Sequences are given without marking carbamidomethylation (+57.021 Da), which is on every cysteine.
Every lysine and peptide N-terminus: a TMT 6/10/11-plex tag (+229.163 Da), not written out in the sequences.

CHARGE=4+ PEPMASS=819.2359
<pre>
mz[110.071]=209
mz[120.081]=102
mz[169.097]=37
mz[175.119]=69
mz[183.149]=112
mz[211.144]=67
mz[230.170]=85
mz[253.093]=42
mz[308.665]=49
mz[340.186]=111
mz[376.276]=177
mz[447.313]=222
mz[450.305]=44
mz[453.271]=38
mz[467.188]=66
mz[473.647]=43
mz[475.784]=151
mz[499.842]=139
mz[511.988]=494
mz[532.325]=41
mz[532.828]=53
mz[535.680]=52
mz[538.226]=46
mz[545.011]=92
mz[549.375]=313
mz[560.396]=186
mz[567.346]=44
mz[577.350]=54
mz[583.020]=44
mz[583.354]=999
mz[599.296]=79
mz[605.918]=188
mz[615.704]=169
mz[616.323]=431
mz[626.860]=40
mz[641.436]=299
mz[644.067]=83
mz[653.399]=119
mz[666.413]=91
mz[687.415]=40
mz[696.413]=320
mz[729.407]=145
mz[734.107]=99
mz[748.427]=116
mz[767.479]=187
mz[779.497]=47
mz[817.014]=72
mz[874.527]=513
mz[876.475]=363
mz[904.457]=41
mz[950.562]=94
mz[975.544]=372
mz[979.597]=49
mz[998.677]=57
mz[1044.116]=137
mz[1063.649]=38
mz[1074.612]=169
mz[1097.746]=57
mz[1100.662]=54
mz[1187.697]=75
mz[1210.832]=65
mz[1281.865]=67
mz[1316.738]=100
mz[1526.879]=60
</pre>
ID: KAQLVVIAHDVDPIELVVFLPALCR
Confidence in the match: confident, 99%
Alternatives: none in contention
Modifications: only the fixed ones | Formula: C146[13C]8H255N35[15N]2O38S | Backbone bonds with an ion: 18 of 24 | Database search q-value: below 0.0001 | From protein: Large ribosomal subunit protein eL8 (Rpl7a, P12970) | Order not fixed by the main ion series: K1-L4, P21-C24
Fragment assignments: 175.119 (y1), 616.323 (y5), 308.665 (y5++), 729.407 (y6), 876.475 (y7), 975.544 (y8), 1074.612 (y9), 1187.697 (y10), 1316.738 (y11), 1526.879 (y13), 450.305 (b4++), 998.677 (b5), 499.842 (b5++), 1097.746 (b6), 549.375 (b6++), 1210.832 (b7), 605.918 (b7++), 1281.865 (b8), 641.436 (b8++), 473.647 (b9+++), 767.479 (b10++), 511.988 (b10+++), 817.014 (b11++), 545.011 (b11+++), 874.527 (b12++), 583.354 (b12+++), 615.704 (b13+++), 979.597 (b14++), 653.399 (b14+++), 1044.116 (b15++), 696.413 (b15+++), 1100.662 (b16++), 734.107 (b16+++), 599.296 (y5-NH3), 169.097 (int PA), 183.149 (int PI-CO), 211.144 (int PI), 253.093 (int HD), 340.186 (int PIE), 453.271 (int PIEL), 467.188 (int HDVD), 110.071 (H immonium), 120.081 (F immonium), 230.170 (intact tag)

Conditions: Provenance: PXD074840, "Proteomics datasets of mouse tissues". Taxon: Mus musculus. Recorded for this sample: strain: C57BL/6N; sex: male and female mixed in TMT set. Proteins were digested with trypsin. Setup: Orbitrap Exploris 240, HCD.